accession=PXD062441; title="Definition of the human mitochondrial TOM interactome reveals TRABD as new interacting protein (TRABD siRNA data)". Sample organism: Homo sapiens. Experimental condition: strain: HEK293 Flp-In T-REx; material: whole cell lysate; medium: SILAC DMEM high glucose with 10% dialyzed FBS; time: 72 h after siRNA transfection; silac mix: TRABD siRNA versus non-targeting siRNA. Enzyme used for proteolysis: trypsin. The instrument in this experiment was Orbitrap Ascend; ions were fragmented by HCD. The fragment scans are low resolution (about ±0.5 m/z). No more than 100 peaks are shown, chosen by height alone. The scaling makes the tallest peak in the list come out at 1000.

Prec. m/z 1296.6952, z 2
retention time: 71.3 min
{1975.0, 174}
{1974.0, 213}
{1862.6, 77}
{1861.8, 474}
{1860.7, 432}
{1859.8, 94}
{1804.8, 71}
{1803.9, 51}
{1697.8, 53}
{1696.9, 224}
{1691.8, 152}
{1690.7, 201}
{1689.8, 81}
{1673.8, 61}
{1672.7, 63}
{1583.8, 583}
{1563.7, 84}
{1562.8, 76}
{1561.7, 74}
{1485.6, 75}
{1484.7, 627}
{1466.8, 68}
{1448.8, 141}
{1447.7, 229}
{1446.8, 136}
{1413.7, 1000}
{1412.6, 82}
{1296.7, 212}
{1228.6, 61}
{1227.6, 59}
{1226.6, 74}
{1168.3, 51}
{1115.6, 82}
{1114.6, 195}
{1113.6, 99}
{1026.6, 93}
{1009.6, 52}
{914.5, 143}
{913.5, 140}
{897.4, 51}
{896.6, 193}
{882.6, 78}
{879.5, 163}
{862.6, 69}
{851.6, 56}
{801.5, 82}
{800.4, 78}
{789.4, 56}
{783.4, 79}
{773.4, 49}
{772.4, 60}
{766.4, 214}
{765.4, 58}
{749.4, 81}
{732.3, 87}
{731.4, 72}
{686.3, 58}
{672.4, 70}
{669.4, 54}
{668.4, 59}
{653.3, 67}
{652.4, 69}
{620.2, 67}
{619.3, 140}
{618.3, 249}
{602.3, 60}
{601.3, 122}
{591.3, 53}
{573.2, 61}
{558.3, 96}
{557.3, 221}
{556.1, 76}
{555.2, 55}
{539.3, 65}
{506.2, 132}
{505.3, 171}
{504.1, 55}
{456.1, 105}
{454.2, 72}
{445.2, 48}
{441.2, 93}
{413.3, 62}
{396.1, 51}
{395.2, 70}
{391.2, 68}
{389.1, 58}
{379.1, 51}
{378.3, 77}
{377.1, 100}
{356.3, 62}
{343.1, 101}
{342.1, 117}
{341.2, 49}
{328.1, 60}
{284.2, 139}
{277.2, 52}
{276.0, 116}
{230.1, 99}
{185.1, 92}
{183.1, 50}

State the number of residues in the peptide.
The peptide has 23 residues.

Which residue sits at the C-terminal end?
R = arginine.

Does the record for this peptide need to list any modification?
Yes - a heavy SILAC label on R23.

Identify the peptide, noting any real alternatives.
INNVIDNLIVAPGTFEVQIEEVR(+10) [99%]

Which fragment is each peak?
185.1	y1
284.2	y2
342.1	b3
395.2	y3-H2O
441.2	b4
652.4	b6-NH3
669.4	b6
766.4	b7-NH3 or y6-NH3
879.5	b8-NH3
882.6	y7
896.6	b8
897.4	b8 M+1
1009.6	b9
1413.7	y12
1466.8	y13-H2O
1484.7	y13
1485.6	y13 M+1
1583.8	y14
1696.9	y15
1697.8	y15 M+1

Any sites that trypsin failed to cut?
Zero missed sites.

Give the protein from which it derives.
Interleukin enhancer-binding factor 2 (ILF2, Q12905), residues 81 to 103.

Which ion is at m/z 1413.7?
You are looking at y12 at m/z 1413.7, which corresponds to the last 12 residues (PGTFEVQIEEVR), charge 1+.